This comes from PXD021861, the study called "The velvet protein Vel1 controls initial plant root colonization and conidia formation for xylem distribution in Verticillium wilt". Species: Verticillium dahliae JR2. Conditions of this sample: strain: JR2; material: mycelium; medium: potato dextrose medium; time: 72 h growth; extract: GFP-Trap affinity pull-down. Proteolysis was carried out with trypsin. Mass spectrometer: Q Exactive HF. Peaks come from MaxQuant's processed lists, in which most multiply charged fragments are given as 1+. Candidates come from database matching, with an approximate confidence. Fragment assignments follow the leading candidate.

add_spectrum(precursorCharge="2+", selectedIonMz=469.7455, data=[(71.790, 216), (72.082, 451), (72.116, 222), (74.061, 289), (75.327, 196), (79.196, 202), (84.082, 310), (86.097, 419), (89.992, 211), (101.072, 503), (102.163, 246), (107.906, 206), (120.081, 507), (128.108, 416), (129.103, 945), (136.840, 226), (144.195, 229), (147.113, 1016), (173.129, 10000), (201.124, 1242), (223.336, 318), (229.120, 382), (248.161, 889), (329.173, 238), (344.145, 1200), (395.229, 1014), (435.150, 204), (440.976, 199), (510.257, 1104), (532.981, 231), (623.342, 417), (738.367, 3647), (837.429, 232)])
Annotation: imm V (72.082) | a1 (74.061) | imm K-NH3 (84.082) | imm L/I (86.097) | imm F (120.081) | y1-H2O (129.103) | y1 (147.113) | a2 (173.129) | b2 (201.124) | internal-DI (229.120) | y2 (248.161) | internal-DID (344.145) | y3 (395.229) | y4 (510.257) | y5 (623.342) | y6 (738.367) | y7 (837.429)
Best match: TVDIDFTK
Match confidence: high, 99%
Modified residues: none
Calculated monoisotopic mass: 937.4757 Da
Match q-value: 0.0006
Neutral mass: 937.476 Da